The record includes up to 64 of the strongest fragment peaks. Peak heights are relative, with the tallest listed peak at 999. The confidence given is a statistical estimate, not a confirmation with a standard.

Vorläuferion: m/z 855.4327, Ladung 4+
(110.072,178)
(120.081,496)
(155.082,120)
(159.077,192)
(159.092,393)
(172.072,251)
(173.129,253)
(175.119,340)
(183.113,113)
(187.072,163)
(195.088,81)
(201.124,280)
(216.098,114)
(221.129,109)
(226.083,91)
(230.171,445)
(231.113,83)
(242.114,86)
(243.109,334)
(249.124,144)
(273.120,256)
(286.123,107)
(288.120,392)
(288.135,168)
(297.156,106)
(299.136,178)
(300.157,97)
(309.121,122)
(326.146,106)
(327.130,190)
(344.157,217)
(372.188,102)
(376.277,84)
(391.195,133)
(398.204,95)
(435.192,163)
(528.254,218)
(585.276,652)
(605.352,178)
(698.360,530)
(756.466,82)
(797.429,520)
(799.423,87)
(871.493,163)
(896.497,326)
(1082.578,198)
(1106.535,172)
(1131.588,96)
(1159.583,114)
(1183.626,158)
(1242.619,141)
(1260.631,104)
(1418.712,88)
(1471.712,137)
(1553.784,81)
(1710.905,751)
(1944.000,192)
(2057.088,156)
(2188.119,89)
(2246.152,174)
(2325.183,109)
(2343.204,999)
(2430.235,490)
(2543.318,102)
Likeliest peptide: VTNGAFTGEISPGMIK[+229.1629]DC[+57.0215]GATWVVLGHSER
Assignment confidence: 99%
Also possible: none
Modified residues: a TMT 6/10/11-plex tag on K16 and carbamidomethylation on C18
Bond coverage: 15 of 29
From protein: Triosephosphate isomerase (TPI1, P60174)
Residues: 70-99
Protein's organism: Homo sapiens
Neutral mass: 3417.702 Da
Order taken from the database: V1-T2, N3-G4, A5-G13, K16-D17, C18-A20, S28-E29
Peak labels: 175.119 (y1 +R), 391.195 (y3 +SE), 528.254 (y4 +H), 585.276 (y5 +G), 698.360 (y6 +L), 797.429 (y7 +V), 896.497 (y8 +V), 1082.578 (y9 +W), 1183.626 (y10 +T), 1471.712 (y13 +C[+57.0215]GA), 1944.000 (y15 +K[+229.1629]D), 2057.088 (y16 +I), 2188.119 (y17 +M), 201.124 (b2 +VT), 372.188 (b4 +NG), 2325.183 (y19-NH3), 183.113 (b2-H2O), 297.156 (b3-H2O), 173.129 (a2), 155.082 (internal-PG), 159.077 (internal-TG), 172.072 (internal-NG), 187.072 (internal-GE), 195.088 (internal-GH), 216.098 (internal-TN), 221.129 (internal-FT-CO), 231.113 (internal-FT-H2O), 242.114 (internal-SPG), 243.109 (internal-NGA), 249.124 (internal-FT), 273.120 (internal-TNG), 286.123 (internal-PGM), 288.120 (internal-TGE), 288.135 (internal-TW), 300.157 (internal-GEI), 344.157 (internal-TNGA), 756.466 (internal-PGMIK[+229.1629]), 871.493 (internal-PGMIK[+229.1629]D), 110.072 (imm(H)), 120.081 (imm(F)), 159.092 (imm(W)), 230.171 (tag ion)

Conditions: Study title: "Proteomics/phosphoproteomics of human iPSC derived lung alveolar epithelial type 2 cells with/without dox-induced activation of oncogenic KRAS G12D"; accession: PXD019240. Species of origin: Homo sapiens. Sample details: strain: iPSC line with NKX2-1 GFP and SFTPC tdTomato reporters; material: iPSC-derived alveolar epithelial type 2 cells; genotype: doxycycline-inducible KRAS G12D in AAVS1; extract: whole proteome; tmt mix: doxycycline vs vehicle. enzyme=trypsin. The instrument in this experiment was Q Exactive HF-X. These are deconvoluted peaks, so an ion of higher charge, the precursor included, can appear at its 1+ m/z.